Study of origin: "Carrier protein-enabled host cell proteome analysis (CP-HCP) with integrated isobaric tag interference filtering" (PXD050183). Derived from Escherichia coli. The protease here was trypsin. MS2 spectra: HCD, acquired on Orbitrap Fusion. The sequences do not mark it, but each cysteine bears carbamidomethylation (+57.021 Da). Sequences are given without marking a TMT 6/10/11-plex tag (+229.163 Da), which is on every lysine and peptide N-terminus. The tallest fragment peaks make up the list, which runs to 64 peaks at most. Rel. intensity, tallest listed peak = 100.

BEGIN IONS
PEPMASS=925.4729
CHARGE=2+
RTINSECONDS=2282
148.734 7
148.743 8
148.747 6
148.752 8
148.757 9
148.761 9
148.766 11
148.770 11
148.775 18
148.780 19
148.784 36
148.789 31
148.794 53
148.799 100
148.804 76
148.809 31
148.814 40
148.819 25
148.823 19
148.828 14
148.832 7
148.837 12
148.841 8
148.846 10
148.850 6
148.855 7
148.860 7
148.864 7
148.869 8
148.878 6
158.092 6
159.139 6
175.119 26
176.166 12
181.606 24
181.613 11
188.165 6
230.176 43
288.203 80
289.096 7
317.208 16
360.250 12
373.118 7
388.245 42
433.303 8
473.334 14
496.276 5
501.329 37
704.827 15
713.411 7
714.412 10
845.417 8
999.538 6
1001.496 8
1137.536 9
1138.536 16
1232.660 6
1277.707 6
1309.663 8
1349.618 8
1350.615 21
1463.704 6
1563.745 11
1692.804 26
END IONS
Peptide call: SALPDCQFVEADIR (almost certain, 99%)
Mods: only the fixed ones
Formula: C77[13C]4H129N20[15N]O26S
Calculated mass: 1848.9243 Da
Matched intensity: 24%
Bonds covered: 7 of 13
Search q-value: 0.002
Protein match: Trans-aconitate 2-methyltransferase (tam, Q8XAZ2)
Protein positions: 73-86
Residues whose order the peaks leave open: P4-D5, C6-Q7, F8-D12
Peaks accounted for: 288.20 y2, 388.25 b2, 501.33 b3, 175.12 y1, 317.21 b1, 473.33 a3, 360.25 a2, 1137.54 y9, 1001.50 b7, 1349.62 y11, 373.12 internal PDC, 713.41 b5, 158.09 y1-NH3